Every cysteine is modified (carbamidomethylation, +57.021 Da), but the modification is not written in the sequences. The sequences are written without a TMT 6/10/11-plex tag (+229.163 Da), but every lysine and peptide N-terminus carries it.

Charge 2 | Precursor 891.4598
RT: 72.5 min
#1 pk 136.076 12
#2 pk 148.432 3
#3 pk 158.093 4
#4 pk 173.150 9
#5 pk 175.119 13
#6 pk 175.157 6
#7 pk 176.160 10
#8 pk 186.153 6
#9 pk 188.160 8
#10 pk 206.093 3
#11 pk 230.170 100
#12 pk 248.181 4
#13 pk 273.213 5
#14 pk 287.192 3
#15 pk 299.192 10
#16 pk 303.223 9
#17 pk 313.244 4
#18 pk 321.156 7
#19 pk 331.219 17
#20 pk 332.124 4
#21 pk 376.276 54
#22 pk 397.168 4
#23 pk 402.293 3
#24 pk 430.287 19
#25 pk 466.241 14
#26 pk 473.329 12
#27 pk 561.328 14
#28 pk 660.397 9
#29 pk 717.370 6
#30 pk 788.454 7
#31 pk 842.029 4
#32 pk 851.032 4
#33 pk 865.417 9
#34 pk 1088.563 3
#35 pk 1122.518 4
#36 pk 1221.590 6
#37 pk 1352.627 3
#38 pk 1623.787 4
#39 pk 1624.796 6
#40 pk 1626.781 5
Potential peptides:
* TVMVQEGNVEGAYR (confident, 99%)
Modifications: only the fixed ones
Formula: C73[13C]4H125N20[15N]O25S
Matched intensity: 59%
Cleavages seen: 9 of 13
Source protein: Small ribosomal subunit protein bS21m (Mrps21, P58059)
Protein's organism: Mus musculus
Order not fixed by the main ion series: G7-N8, V9-E10, G11-Y13
Fragment ions:
  230.170 cleaved tag
  430.287 b2
  331.219 b1
  561.328 b3
  466.241 y4
  175.119 y1
  136.076 immonium Y
  303.223 a1
  865.417 y8
  660.397 b4
  321.156 y2-NH3
  788.454 b5
  1221.590 y11
  1122.518 y10
  158.093 y1-NH3
  402.293 a2
  1088.563 b8
  1352.627 y12

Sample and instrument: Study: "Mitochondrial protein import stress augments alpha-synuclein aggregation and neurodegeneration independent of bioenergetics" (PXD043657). The specimen is from Mus musculus. Sample conditions: material: spinal cord, Triton X-100 insoluble fraction; extract: 0.5% Triton X-100 insoluble fraction. Digest: trypsin. Mass spectrometer used: Orbitrap Fusion Lumos.